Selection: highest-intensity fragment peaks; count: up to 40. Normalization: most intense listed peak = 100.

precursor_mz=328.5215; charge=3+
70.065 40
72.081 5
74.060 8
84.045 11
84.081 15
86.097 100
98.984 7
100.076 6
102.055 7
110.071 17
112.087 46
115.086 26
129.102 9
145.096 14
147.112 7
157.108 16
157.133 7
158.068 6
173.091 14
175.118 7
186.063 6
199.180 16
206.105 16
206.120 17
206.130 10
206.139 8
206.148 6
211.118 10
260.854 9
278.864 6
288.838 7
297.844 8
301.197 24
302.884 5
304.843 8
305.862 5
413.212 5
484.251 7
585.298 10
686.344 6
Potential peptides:
  LIATTAHEK: 99%
Formula: C43H74N12O14
From protein: Tyrosine-protein kinase SYK (Syk, P48025)
Residues: 156-164
Order taken from the database: L1-A3, H7-E8
Peaks accounted for:
70.065 40 unassigned
72.081 5 unassigned
74.060 8 y1++
84.045 11 Imm-E-H2O
84.081 15 Imm-K-NH3
86.097 100 Imm-L/I
98.984 7 unassigned
100.076 6 unassigned
102.055 7 Imm-E
110.071 17 Imm-H
112.087 46 unassigned
115.086 26 unassigned
129.102 9 y1-H2O+
145.096 14 unassigned
147.112 7 y1+
157.108 16 unassigned
157.133 7 unassigned
158.068 6 unassigned
173.091 14 unassigned
175.118 7 unassigned
186.063 6 unassigned
199.180 16 a2+
206.105 16 unassigned
206.120 17 unassigned
206.130 10 unassigned
206.139 8 unassigned
206.148 6 unassigned
211.118 10 unassigned
260.854 9 unassigned
278.864 6 unassigned
288.838 7 unassigned
297.844 8 unassigned
301.197 24 unassigned
302.884 5 unassigned
304.843 8 unassigned
305.862 5 unassigned
413.212 5 y3+
484.251 7 y4+
585.298 10 y5+
686.344 6 y6+

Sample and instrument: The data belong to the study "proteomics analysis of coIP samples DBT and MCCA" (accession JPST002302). Sample origin: Mus musculus. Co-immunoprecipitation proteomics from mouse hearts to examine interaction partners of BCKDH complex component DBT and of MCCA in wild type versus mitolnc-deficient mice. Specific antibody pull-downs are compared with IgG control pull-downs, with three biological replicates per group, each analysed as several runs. Sample details: treatment: anti-DBT antibody pull-down. Proteins were digested with trypsin. Instrument and fragmentation method: Q Exactive, HCD.